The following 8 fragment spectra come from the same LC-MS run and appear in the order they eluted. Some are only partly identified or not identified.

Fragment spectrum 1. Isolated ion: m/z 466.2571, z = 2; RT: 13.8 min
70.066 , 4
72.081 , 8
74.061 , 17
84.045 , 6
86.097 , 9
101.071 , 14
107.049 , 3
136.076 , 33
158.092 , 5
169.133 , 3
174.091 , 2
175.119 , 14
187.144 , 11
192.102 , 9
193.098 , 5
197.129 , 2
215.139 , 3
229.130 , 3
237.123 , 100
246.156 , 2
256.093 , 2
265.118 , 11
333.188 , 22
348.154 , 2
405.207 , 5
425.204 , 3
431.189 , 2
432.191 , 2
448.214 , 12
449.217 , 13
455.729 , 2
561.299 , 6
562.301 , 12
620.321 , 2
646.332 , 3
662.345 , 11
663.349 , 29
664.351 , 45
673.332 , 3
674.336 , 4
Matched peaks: no assignments
Peptide call: unassigned
Precursor neutral mass: 930.500 Da

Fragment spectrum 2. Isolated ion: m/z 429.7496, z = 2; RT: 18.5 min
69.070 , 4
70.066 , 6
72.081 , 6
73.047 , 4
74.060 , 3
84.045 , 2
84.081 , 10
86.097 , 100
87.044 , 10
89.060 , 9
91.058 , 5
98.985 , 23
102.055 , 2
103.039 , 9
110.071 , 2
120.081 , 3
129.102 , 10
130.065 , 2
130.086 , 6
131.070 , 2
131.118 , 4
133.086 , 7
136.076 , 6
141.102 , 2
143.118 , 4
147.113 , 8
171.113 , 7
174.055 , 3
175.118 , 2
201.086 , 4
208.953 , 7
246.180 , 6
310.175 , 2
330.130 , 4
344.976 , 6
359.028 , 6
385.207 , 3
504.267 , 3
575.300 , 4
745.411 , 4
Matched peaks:
| m/z | ion |
|---|---|
| 147.113 | y1+ +K |
| 246.180 | y2+ +V |
| 504.267 | y4+ +EE |
| 575.300 | y5+ +A |
| 745.411 | y7+ +GL |
| 171.113 | b2+ +IG |
| 129.102 | y1-H2O+ |
| 130.086 | y1-NH3+ |
| 143.118 | a2+ |
| 201.086 | internal AE |
| 330.130 | internal AEE |
| 72.081 | immonium V |
| 84.045 | immonium E-H2O |
| 84.081 | immonium K-NH3 |
| 86.097 | immonium L/I |
| 102.055 | immonium E |
Peptide call: IGLAEEVK, probability 0.95
Mods: none
Cleavages seen: 6 of 7
From protein: Acetyl-CoA carboxylase, isoform A (Acc, A1Z784)
Location: 1855-1862
Organism: Drosophila melanogaster
Precursor neutral mass: 857.485 Da

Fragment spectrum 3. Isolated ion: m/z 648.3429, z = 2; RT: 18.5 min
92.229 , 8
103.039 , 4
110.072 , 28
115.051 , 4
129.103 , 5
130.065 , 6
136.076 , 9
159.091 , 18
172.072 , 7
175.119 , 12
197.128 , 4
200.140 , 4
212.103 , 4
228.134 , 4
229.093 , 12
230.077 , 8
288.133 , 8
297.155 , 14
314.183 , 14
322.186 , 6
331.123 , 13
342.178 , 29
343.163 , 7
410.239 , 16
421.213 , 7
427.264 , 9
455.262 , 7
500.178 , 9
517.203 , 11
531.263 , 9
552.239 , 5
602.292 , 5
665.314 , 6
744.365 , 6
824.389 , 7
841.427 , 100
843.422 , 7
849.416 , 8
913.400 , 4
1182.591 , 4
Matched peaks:
| m/z | ion |
|---|---|
| 175.119 | y1+ +R |
| 531.263 | y5+ |
| 744.365 | y7+ +NV |
| 841.427 | y8+ +P |
| 421.213 | y8++ |
| 1182.591 | y12+ |
| 228.134 | b3+ +IGG |
| 342.178 | b4+ +N |
| 455.262 | b5+ +I |
| 824.389 | y8-NH3+ |
| 200.140 | a3+ |
| 314.183 | a4+ |
| 427.264 | a5+ |
| 115.051 | internal GG |
| 172.072 | internal GN |
| 212.103 | internal PN |
| 229.093 | internal GGN |
Peptide call: IGGNIPNVGQGNR, probability 0.95
Mods: none
Cleavages seen: 7 of 12
Precursor neutral mass: 1294.671 Da

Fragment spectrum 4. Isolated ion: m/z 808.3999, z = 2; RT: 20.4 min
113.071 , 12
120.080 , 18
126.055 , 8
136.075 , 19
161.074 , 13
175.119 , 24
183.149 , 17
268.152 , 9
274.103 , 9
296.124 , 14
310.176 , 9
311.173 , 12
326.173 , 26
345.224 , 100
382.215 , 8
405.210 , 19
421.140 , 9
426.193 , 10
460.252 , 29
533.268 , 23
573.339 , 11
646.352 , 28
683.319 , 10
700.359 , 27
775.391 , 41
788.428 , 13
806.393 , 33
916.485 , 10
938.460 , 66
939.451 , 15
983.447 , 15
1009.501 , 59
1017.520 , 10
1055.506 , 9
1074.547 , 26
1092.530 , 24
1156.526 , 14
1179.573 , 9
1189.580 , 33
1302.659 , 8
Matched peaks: no assignments
Peptide call: unassigned
Precursor neutral mass: 1614.785 Da

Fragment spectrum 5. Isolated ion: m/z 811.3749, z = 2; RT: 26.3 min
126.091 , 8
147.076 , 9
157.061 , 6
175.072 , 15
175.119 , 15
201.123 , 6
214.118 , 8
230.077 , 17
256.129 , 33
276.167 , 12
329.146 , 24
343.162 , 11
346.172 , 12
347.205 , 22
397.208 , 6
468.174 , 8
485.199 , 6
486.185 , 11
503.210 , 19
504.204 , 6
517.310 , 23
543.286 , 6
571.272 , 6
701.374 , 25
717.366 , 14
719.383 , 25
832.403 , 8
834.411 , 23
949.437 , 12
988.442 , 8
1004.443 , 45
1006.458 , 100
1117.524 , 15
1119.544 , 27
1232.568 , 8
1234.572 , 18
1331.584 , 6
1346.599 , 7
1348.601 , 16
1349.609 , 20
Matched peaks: no assignments
Peptide call: no confident match
Precursor neutral mass: 1620.735 Da

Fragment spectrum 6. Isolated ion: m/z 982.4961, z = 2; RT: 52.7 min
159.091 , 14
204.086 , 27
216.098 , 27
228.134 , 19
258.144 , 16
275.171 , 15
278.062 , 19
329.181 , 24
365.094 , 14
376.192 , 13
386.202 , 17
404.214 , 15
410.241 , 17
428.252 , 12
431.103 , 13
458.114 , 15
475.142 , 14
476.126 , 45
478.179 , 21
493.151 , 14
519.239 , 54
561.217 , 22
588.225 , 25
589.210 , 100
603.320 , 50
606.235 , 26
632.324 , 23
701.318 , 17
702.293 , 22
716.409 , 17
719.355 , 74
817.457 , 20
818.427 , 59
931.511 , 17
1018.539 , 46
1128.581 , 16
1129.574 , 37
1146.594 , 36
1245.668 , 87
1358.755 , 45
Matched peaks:
| m/z | ion |
|---|---|
| 275.171 | y2+ +QK |
| 404.214 | y3+ +E |
| 519.239 | y4+ +D |
| 632.324 | y5+ +I |
| 719.355 | y6+ +S |
| 818.427 | y7+ +V |
| 931.511 | y8+ +I |
| 1018.539 | y9+ +S |
| 1146.594 | y10+ +Q |
| 1245.668 | y11+ +V |
| 1358.755 | y12+ +I |
| 278.062 | b2+ +QC[+45.9877] |
| 493.151 | b4+ +TN |
| 606.235 | b5+ +L |
| 258.144 | y2-NH3+ |
| 386.202 | y3-H2O+ |
| 1128.581 | y10-H2O+ |
| 1129.574 | y10-NH3+ |
| 475.142 | b4-H2O+ |
| 476.126 | b4-NH3+ |
| 588.225 | b5-H2O+ |
| 589.210 | b5-NH3+ |
| 701.318 | b6-H2O+ |
| 702.293 | b6-NH3+ |
| 216.098 | internal TN |
| 228.134 | internal NL |
| 329.181 | internal TNL |
| 365.094 | internal C[+45.9877]TN |
| 428.252 | internal IVQS |
| 478.179 | internal C[+45.9877]TNL |
Peptide call: QC[+45.9877]TNLIVQSIVSIDEQK, probability 0.90
From protein: Apolipophorins (apolpp, Q9V496)
Location: 2053-2069
Organism: Drosophila melanogaster
Precursor neutral mass: 1962.978 Da

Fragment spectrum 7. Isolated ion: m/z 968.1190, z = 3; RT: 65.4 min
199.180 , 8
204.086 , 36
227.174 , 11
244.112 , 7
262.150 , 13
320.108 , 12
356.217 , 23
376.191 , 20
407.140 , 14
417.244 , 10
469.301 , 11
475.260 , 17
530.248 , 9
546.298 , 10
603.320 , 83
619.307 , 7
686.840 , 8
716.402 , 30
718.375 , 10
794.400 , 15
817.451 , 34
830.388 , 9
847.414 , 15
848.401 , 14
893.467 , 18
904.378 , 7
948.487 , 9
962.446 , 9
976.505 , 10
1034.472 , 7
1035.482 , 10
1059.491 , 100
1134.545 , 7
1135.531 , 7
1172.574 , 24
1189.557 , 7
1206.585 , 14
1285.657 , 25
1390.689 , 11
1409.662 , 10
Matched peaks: no assignments
Peptide call: no peptide assigned
Precursor neutral mass: 2901.335 Da

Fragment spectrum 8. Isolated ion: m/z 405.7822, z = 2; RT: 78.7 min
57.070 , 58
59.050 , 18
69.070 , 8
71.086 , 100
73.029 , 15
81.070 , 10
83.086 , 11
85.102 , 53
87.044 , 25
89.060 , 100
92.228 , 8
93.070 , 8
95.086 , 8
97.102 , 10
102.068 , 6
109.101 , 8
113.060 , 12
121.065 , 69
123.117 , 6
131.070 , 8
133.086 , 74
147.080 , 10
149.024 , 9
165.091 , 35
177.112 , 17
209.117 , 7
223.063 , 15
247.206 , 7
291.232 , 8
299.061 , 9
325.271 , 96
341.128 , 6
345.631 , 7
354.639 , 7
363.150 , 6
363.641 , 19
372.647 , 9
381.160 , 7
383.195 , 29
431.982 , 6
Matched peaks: no assignments
Peptide call: no peptide assigned
Precursor neutral mass: 809.550 Da

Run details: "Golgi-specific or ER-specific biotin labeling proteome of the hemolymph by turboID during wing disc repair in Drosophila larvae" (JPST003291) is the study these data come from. The sample under study is from Drosophila melanogaster. The study asks which fat body-derived humoral proteins, secreted through the Golgi, support wing imaginal disc repair in Drosophila larvae. Golgi-targeted (Mgat2-V5-TurboID), ER-targeted (BirA*G3-ER) or cytosolic (V5-TurboID) biotin ligases were expressed in the fat body. Biotinylated hemolymph proteins were profiled at 0 h and 6 h after genetic wing disc ablation, or without ablation, in three biological replicates. Larval hemolymph was collected; biotinylated proteins were captured on NeutrAvidin beads, trypsin-digested and desalted on SDB tips. Peptides ran on EASY-nLC 1200 with a C18 nano column and Q Exactive in data-dependent mode, with label-free quantification. Sample conditions: material: larval hemolymph; genotype: fat body Mgat2-V5-TurboID (Golgi-targeted); treatment: wing disc ablation. Digestion enzyme: trypsin. Spectra were acquired by HCD fragmentation; the instrument was Q Exactive.